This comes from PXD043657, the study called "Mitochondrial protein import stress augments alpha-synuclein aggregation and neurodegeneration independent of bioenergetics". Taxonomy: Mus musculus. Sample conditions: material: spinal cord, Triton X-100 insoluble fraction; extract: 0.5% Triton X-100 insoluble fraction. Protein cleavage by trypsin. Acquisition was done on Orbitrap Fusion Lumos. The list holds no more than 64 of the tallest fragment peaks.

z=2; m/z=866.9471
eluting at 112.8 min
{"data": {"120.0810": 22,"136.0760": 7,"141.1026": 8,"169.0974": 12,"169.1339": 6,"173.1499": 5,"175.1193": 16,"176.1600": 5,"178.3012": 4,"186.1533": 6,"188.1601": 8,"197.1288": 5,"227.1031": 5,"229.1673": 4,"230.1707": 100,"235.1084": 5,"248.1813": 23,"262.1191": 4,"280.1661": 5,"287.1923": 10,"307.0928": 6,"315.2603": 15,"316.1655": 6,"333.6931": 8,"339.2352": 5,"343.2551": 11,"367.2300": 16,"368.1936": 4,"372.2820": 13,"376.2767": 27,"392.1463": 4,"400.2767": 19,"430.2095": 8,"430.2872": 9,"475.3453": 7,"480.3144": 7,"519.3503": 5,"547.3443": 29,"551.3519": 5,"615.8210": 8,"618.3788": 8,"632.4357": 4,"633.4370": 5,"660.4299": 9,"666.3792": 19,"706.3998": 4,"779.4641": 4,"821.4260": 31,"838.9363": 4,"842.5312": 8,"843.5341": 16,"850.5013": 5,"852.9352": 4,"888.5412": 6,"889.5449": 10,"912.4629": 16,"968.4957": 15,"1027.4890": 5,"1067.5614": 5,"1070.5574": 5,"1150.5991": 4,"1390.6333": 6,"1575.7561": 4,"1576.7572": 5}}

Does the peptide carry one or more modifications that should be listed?
Yes, record a TMT 6/10/11-plex tag on the N-terminus.

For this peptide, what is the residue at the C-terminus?
Arginine [R].

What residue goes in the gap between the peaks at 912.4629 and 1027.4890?
The interval measures 115.0261 and matches aspartate (D), residue mass 115.0269.

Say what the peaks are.
120.0810 F immonium, 175.1193 y1, 230.1707 cleaved tag, 315.2603 a1, 316.1655 y3-NH3, 343.2551 b1, 392.1463 FED internal, 430.2872 b2, 706.3998 b4, 821.4260 b5, 912.4629 y8, 968.4957 b6, 1027.4890 y9, 1067.5614 b7, 1150.5991 b8-H2O, 1390.6333 y12

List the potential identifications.
1. [TMT6plex]-LSFEDFVTMTASR, 99%
Further peaks fit a co-eluting peptide: [TMT6plex]-GLFIIDPNGVVK[TMT6plex] (2+), giving 376.2767 y1, 400.2767 b2, 475.3453 y2, 547.3443 b3, 660.4299 b4, 842.5312 y6, 888.5412 b6